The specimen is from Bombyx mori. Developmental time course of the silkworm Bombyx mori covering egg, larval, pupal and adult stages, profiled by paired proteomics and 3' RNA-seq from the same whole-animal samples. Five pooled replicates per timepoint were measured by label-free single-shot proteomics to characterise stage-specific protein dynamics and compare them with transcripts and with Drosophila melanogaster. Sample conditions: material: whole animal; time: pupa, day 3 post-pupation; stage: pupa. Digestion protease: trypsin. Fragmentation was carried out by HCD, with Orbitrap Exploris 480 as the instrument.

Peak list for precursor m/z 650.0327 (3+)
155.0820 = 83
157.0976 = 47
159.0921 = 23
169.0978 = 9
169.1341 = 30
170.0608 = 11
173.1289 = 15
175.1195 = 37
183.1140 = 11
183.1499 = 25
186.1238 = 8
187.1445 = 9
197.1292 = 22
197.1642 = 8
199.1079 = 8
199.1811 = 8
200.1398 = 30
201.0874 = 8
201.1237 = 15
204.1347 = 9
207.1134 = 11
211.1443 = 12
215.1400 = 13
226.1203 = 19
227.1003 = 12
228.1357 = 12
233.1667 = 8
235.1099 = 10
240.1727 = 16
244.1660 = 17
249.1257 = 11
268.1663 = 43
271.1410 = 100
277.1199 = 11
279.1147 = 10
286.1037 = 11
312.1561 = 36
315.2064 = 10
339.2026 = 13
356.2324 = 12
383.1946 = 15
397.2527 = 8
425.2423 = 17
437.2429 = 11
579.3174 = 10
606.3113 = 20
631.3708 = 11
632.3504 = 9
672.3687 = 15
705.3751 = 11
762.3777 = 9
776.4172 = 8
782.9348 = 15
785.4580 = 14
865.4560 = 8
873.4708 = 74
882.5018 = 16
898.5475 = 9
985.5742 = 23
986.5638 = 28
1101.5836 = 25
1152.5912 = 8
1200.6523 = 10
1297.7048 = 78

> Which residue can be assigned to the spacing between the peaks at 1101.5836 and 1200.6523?
The gap amounts to 99.0687; the matching residue is valine (V) at residue mass 99.0684.

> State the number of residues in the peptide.
Residue count: 19.

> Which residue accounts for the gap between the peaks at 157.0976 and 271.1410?
Gap: 114.0434 | Match: asparagine (N) | Residue mass: 114.0429

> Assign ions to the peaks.
606.31 is y5+ | 705.38 is y6+ +V | 776.42 is y7+ +A | 873.47 is y8+ +P | 437.24 is y8++ | 986.56 is y9+ +L | 1101.58 is y10+ +D | 1200.65 is y11+ +V | 1297.70 is y12+ +P | 782.93 is y15++ +PGI | 157.10 is b2+ +GV | 271.14 is b3+ +N | 268.17 is int(LPG) | 312.16 is int(PVD) | 425.24 is int(IPVD) | 579.32 is int(PGIPVD)

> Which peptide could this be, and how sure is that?
GVNLPGIPVDLPAVSEKDK
Est. probability: 99%

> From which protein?
Pyruvate kinase (A0A8R1WK82), residues 273 to 291; number of other genes with the same peptide: 3.

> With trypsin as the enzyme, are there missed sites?
Yes, 1; the enzyme did not cut after K17.

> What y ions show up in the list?
y5, y6, y7, y8, y9, y10, y11, y12 and y15.